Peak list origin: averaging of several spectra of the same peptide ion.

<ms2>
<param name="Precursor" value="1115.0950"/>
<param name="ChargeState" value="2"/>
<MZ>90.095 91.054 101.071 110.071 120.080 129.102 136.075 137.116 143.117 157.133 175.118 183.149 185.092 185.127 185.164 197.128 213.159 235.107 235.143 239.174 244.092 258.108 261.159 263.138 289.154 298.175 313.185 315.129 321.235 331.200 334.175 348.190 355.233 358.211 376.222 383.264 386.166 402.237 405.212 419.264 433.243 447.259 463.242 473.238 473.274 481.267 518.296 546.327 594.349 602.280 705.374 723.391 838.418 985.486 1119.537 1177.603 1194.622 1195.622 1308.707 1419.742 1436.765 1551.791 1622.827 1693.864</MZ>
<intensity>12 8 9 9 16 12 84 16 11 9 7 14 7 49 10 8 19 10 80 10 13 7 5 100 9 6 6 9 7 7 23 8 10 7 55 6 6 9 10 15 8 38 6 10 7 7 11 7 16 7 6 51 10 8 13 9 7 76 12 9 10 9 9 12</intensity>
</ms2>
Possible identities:
1. YVLAVAADQLPLFDELC(cam)K(+8)R [good, 90%]
Molecular formula: C95[13C]6H161N23[15N]2O29S; Calculated mass: 2228.1755 Da; Matched intensity: 45%
Assigned peaks: 101.07 = immonium Q, 120.08 = immonium F, 136.08 = immonium Y, 175.12 = y1, 235.14 = a2, 258.11 = int AAD, 263.14 = b2, 313.19 = int AVAA, 315.13 = int ADQ, 355.23 = int LAVA, 358.21 = b3-H2O, 376.22 = b3, 383.26 = int VLAV, 386.17 = int AADQ, 419.26 = a4, 447.26 = b4, 473.24 = int PLFD, 546.33 = b5, 602.28 = int PLFDE, 705.37 = y11-NH3^2

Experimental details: Organism(s): Escherichia coli. Peptide fragmentation: HCD.